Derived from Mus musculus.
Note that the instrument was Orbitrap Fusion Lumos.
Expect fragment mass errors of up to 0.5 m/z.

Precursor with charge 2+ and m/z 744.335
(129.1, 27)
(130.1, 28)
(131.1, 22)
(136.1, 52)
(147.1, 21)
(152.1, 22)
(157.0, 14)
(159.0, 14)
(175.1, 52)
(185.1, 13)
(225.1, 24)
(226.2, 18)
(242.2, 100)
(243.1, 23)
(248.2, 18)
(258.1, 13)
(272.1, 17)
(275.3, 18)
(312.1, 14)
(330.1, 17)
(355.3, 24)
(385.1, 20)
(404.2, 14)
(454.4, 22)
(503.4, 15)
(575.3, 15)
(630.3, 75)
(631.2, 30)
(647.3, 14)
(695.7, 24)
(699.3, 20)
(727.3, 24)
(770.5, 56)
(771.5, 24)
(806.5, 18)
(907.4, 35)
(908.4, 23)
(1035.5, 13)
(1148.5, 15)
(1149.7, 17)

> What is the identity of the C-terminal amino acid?
R (arginine).

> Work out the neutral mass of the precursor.
1486.655 Da, where the mass equals 2 times (m/z − 1.00728).

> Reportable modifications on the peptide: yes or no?
Yes: phosphorylation on S7.

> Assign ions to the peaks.
y1 = 175.1, y3 = 404.2, y5 = 630.3, y8^2+ = 503.4, b2 = 242.2, b3 = 355.3, y1-18 = 157.0, y2-18 = 272.1, y6-98 = 699.3, y7-98 = 770.5, y8-98 = 907.4, y8-98^2+ = 454.4, y9-98 = 1035.5, y10-98 = 1148.5, b2-17 = 225.1, p-98^2+ = 695.7, y5 isotope = 631.2, y7-98 isotope = 771.5, y8-98 isotope = 908.4

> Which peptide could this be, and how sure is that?
IQIQHAS[Phospho]PENDR
ID confidence: very high, 99%

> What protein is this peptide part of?
Regulating synaptic membrane exocytosis protein 1 (Rims1, Q99NE5), residues 921 to 932.

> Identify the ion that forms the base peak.
That peak, m/z 242.2, is b2: the first 2 residues (IQ), charge 1+.